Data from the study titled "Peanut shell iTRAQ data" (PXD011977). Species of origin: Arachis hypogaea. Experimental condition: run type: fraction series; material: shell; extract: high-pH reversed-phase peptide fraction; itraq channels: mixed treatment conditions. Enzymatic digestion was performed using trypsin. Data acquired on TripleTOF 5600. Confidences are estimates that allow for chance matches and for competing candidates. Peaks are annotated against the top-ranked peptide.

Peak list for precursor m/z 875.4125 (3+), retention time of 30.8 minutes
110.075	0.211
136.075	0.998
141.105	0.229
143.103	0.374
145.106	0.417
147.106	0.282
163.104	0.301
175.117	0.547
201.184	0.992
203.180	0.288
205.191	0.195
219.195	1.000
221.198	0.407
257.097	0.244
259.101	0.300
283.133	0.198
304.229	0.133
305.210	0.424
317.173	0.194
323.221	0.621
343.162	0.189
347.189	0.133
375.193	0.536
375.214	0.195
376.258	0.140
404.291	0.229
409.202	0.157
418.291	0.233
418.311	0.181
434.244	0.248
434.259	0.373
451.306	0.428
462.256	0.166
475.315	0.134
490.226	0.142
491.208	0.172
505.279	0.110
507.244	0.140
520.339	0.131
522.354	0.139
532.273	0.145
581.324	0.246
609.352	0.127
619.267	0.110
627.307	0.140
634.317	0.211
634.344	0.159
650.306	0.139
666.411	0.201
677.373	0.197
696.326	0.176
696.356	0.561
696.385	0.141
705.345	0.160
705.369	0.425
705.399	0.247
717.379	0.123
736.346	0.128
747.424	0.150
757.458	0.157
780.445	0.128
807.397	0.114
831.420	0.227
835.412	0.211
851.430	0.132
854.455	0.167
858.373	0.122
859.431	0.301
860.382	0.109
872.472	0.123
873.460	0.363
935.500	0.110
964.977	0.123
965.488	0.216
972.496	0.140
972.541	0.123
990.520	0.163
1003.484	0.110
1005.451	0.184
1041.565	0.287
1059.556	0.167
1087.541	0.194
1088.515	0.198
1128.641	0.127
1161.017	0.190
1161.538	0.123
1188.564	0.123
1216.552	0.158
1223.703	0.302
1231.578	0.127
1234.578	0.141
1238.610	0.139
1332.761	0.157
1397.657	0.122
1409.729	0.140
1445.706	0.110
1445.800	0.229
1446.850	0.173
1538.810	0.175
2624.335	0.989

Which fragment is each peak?
175.117 is y_1 +R, 375.193 is y_3 +AE, 490.226 is y_4 +D, 619.267 is y_5 +E, 964.977 is y_13(2+), 434.259 is b_1 +[+304.2054]-E, 581.324 is b_2 +F, 696.356 is b_3 +D, 859.431 is b_4 +Y, 972.496 is b_5 +L, 1087.541 is b_6 +D, 1216.552 is b_7 +E, 1003.484 is b_11(2+), 1059.556 is b_12-17(2+), 831.420 is a_4, 1188.564 is a_7, 136.075 is Y immonium, 305.210 is whole tag, 965.488 is y_13(2+) 13C

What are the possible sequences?
[+304.2054]-EFDYLDEVEEK[+304.2054]EDAER
Chance of being right: 99%
Likely co-fragmented peptide: [+304.2054]-SDGDGVPAGSQQPGVNVAELVVAR/3 at m/z 876.11, with 736.346 is b_5, 757.458 is y_7, 835.412 is b_6, 1223.703 is y_12